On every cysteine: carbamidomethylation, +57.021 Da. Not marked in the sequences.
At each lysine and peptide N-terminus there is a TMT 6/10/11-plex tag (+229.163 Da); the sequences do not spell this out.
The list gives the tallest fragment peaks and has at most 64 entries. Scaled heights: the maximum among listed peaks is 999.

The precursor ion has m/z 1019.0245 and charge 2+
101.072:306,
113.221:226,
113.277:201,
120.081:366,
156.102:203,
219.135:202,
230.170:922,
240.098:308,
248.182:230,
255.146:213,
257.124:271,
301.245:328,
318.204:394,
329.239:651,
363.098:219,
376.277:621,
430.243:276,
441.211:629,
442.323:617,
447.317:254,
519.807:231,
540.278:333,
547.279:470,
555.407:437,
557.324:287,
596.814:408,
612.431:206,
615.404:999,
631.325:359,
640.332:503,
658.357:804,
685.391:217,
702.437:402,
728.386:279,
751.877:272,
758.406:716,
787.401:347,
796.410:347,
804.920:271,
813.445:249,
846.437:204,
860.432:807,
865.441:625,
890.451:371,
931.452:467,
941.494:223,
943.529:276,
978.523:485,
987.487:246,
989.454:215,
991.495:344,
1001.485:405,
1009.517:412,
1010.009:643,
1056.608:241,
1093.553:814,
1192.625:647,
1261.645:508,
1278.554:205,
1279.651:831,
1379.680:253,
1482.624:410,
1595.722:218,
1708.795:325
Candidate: VLLGFSSDESDVEASPR
Posterior probability: 99%
Alternative assignments: none in contention
PTMs: only the fixed ones; Elemental formula: C85[13C]4H142N21[15N]O32; Precursor error: +3.9 ppm; Bonds covered: 8 of 16; Species: Rattus norvegicus
Ions assigned:
430.243	y4
658.357	y6
989.454	y9
1278.554	y12
1482.624	y14
1595.722	y15
1708.795	y16
329.239	b1
442.323	b2
555.407	b3
612.431	b4
1379.680	b11
255.146	y2-NH3
640.332	y6-H2O
301.245	a1
1010.009	precursor-H2O 2+
120.081	immonium F
230.170	whole tag

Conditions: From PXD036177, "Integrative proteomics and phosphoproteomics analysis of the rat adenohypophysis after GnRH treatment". Sample species: Rattus norvegicus. Sample details: material: adenohypophysis; multiplexed conditions: negative control and GnRH (gonadorelin) treated. Enzyme used for proteolysis: trypsin. Instrument used: Q Exactive HF. Fragmentation used: HCD.